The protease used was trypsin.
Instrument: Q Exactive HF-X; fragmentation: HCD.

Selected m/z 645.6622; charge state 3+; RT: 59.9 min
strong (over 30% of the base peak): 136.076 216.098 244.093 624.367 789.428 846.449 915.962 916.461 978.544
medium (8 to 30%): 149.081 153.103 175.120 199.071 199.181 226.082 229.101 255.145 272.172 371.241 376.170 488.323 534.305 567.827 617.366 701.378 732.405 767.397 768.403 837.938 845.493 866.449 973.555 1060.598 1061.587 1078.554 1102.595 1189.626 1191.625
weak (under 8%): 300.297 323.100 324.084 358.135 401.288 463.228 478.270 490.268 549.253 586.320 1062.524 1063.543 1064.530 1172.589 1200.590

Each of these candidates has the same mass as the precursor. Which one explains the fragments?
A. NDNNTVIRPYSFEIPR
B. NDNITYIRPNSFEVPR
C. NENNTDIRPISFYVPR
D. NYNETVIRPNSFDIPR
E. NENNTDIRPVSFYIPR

C; NENNTDIRPISFYVPR. Per candidate, the matched b and y ions number 2 for A, 3 for B, 13 for C, 2 for D and 10 for E.

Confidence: 99%
Ion assignments: y1 = 175.12 | y2 = 272.17 | y3 = 371.24 | y4 = 534.31 | y6 = 768.40 | y8 = 978.54 | y9^2 = 567.83 | y10^2 = 624.37 | y12^2 = 732.41 | y13^2 = 789.43 | y14^2 = 846.45 | b2 = 244.09 | b3 = 358.14 | y2-NH3 = 255.15 | y14-NH3^2 = 837.94 | b2-H2O = 226.08 | a2 = 216.10 | imm(Y) = 136.08